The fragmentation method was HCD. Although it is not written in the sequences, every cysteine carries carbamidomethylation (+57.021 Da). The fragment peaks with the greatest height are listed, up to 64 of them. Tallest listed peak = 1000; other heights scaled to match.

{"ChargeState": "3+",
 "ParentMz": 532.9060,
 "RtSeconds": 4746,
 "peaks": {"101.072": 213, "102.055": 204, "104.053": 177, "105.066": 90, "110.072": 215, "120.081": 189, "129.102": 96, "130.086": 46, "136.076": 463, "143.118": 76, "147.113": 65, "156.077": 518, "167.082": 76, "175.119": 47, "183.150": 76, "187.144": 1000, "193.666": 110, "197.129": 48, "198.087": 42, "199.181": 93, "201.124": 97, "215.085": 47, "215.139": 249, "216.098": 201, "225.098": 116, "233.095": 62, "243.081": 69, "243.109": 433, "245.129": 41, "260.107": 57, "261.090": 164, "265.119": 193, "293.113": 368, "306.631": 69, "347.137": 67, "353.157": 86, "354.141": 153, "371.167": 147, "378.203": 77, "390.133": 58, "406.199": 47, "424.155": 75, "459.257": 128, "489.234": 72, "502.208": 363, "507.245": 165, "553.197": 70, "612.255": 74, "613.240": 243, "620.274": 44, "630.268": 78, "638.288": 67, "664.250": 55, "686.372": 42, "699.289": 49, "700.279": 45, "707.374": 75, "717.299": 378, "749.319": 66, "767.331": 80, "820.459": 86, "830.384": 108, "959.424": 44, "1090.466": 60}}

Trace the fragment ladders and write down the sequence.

A neutral mass of 1595.696 Da follows from the precursor at m/z 532.9060 with charge 3+.

y fragments, read from the C-terminus, starting with one water and one proton (19.018):
y1 156.077: +137.059 = H
y2 243.109: +87.032 = S
y3 371.167: +128.058 = Q
y4 502.208: +131.041 = M
y5 630.268: +128.060 = Q
y6 717.299: +87.031 = S
y7 830.384: +113.085 = L/I
y8 959.424: +129.040 = E
y9 1090.466: +131.042 = M
Last y ion to MH+: 506.24 = a gap, not read here

Stepping through the b ions from the N-terminus, beginning from a proton (1.007):
b2 215.139: +214.132 = perhaps L/I + T (order unknown)
b3 378.203: +163.064 = Y
b4 507.245: +129.042 = E
b5 638.288: +131.043 = M
b6 767.331: +129.043 = E

Combined: [214.132 Da]YEMELSQMQSH. These steps give only the mass of each gap. L = Leu or Ile.

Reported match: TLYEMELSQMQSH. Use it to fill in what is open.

Gap 214.132 -> TL (214.132)
Calculated mass 1595.696 Da; observed 1595.696 Da.

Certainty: confident
Annotation: 101.072 (imm Q) | 102.055 (imm E) | 104.053 (imm M) | 110.072 (imm H) | 136.076 (imm Y) | 156.077 (y1) | 187.144 (a2) | 197.129 (b2-H2O) | 198.087 (internal SQ-H2O) | 201.124 (internal LS) | 215.139 (b2) | 216.098 (internal SQ) | 225.098 (y2-H2O) | 233.095 (internal EM-CO) | 243.081 (internal EM-H2O) | 243.109 (y2) | 260.107 (internal QM) | 261.090 (internal EM) | 265.119 (internal YE-CO) | 293.113 (internal YE) | 306.631 (y5-H2O++) | 347.137 (internal SQM) | 353.157 (y3-H2O) | 354.141 (y3-NH3) | 371.167 (y3) | 378.203 (b3) | 390.133 (internal EME) | 406.199 (internal LYE) | 424.155 (internal YEM) | 489.234 (b4-H2O) | 502.208 (y4) | 507.245 (b4) | 553.197 (internal YEME) | 612.255 (y5-H2O) | 613.240 (y5-NH3) | 620.274 (b5-H2O) | 630.268 (y5) | 638.288 (b5) | 699.289 (y6-H2O) | 700.279 (y6-NH3) | 717.299 (y6) | 749.319 (b6-H2O) | 767.331 (b6) | 830.384 (y7) | 959.424 (y8) | 1090.466 (y9)